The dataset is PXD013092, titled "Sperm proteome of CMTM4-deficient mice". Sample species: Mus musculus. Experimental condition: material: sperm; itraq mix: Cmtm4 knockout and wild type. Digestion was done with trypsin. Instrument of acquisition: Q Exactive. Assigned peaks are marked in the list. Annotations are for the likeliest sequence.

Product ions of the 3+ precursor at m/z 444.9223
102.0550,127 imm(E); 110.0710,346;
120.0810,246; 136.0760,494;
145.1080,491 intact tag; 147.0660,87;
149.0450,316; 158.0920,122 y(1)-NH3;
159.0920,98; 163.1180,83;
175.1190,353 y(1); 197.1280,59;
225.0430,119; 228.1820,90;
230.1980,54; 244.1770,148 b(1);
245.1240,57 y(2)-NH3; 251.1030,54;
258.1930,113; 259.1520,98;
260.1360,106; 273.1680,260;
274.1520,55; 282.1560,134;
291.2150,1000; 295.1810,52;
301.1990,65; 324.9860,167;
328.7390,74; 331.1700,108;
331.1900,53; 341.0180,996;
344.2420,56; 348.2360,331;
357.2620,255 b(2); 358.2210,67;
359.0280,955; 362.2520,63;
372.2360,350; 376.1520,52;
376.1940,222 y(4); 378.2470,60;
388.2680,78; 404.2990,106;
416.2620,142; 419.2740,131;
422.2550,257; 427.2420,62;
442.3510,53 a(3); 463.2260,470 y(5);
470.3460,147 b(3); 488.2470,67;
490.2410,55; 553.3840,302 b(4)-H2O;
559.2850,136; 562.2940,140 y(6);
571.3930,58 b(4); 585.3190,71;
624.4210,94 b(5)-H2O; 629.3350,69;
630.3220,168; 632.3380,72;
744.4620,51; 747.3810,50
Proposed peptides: {"(itraq4)-VILTAEVSGGSR": "high, 99%"}
Modified residues: an iTRAQ 4-plex tag on the N-terminus | Chemical formula: C54[13C]3H101N16[15N]O19 | Calculated mass: 1331.7531 Da | Precursor mass error: -6.0 ppm | Backbone bonds with an ion: 8 of 11